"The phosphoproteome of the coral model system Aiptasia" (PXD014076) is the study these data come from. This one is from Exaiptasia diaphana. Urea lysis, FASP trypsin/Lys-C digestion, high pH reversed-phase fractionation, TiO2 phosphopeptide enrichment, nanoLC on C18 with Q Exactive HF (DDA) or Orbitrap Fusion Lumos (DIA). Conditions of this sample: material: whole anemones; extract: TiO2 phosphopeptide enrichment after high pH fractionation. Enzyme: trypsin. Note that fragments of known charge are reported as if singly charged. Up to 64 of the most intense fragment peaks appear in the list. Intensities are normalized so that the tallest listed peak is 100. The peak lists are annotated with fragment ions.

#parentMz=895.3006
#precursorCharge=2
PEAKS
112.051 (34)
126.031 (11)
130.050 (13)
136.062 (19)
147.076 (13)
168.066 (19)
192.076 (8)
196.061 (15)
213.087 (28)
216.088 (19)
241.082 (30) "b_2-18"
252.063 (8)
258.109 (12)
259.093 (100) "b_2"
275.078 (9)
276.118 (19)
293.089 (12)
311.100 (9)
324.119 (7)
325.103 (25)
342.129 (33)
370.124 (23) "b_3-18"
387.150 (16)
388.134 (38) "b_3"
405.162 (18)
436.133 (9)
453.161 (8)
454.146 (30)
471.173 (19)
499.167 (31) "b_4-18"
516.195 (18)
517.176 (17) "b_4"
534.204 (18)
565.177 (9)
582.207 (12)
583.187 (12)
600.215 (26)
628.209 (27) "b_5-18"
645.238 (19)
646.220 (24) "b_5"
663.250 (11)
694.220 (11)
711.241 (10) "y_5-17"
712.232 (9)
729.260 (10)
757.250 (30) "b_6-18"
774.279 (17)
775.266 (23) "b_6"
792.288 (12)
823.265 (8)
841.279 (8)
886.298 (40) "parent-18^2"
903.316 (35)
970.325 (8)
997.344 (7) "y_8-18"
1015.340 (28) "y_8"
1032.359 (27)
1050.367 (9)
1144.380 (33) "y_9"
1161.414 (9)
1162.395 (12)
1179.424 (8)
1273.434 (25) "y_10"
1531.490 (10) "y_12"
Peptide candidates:
  EEEEEEDDGNEET(ph)R | weak, 60%
Observed mass: 1788.587 Da